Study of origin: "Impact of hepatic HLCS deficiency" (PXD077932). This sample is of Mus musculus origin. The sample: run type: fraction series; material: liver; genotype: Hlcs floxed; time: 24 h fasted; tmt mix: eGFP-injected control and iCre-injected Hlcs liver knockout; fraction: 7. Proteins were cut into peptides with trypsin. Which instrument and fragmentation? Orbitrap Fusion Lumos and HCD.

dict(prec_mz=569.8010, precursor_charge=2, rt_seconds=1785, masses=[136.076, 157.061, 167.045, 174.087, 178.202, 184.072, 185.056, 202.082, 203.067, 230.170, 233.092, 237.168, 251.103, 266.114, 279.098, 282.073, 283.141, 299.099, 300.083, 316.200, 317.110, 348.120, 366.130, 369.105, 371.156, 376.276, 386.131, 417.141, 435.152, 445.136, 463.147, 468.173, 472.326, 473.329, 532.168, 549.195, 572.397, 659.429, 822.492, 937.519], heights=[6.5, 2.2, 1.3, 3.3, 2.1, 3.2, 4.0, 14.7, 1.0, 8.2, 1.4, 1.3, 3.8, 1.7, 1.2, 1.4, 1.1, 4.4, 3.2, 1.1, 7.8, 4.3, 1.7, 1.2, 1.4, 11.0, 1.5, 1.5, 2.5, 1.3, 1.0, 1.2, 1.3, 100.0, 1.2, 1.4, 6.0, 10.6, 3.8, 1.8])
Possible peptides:
1. NSDYSVPK[TMT6plex] (0.99)
Modifications: a TMT 6/10/11-plex tag on K8; Molecular formula: C47[13C]4H80N11[15N]O17; Matched intensity: 89%; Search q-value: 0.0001; Source protein: Phospholipid-transporting ATPase 11C (Atp11c, Q9QZW0); Position in protein: 844-851; Neutral mass: 1137.587 Da; Order not fixed by the main ion series: N1-S2
What each peak is: 376.276 y1, 473.329 y2, 572.397 y3, 659.429 y4, 822.492 y5, 937.519 y6, 202.082 b2, 317.110 b3, 184.072 b2-H2O, 185.056 b2-NH3, 299.099 b3-H2O, 300.083 b3-NH3, 463.147 b4-NH3, 549.195 b5-H2O, 174.087 a2, 203.067 internal-SD, 233.092 internal-YS-H2O, 251.103 internal-YS, 279.098 internal-DY, 348.120 internal-SDY-H2O, 366.130 internal-SDY, 136.076 Y immonium, 230.170 intact tag